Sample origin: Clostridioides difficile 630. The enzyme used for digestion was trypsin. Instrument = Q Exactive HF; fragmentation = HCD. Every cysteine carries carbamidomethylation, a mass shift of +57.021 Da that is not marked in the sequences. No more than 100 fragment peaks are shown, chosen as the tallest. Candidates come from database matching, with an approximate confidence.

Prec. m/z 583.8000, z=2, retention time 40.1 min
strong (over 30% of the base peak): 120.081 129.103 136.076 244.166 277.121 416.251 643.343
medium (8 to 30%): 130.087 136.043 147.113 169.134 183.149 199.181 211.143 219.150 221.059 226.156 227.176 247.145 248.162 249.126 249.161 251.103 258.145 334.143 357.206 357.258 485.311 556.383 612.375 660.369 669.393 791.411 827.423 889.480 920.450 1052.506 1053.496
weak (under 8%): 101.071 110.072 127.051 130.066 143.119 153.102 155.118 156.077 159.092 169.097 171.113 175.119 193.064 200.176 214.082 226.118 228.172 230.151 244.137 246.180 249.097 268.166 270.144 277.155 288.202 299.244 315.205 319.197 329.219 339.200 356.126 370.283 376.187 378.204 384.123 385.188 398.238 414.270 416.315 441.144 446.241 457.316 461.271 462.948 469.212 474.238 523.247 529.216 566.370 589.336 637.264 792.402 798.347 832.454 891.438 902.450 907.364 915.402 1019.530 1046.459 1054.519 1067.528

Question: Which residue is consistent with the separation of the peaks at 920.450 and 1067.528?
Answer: The residue mass of phenylalanine (F) is 147.068, which matches the gap of 147.078.

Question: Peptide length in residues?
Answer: A total of 10 residues.

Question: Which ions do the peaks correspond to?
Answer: {"y1": 147.113, "y2": 246.180, "y4": 461.271, "y5": 589.336, "y6": 660.369, "y7": 791.411, "y8": 920.450, "y9": 1067.528, "b2": 247.145, "b3": 376.187, "y1-18": 129.103, "y1-17": 130.087, "y2-18": 228.172, "y6-17": 643.343, "y8-18": 902.450, "a2": 219.150, "imm(Q)": 101.071, "imm(F)": 120.081}

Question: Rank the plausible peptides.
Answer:
* VFEMAQSQVK (99%)

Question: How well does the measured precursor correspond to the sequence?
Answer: The error is +4.5 ppm relative to the theoretical m/z of 583.7973.

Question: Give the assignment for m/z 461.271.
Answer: What appears at m/z 461.271 is y4, namely the last 4 residues (SQVK), charge 1+.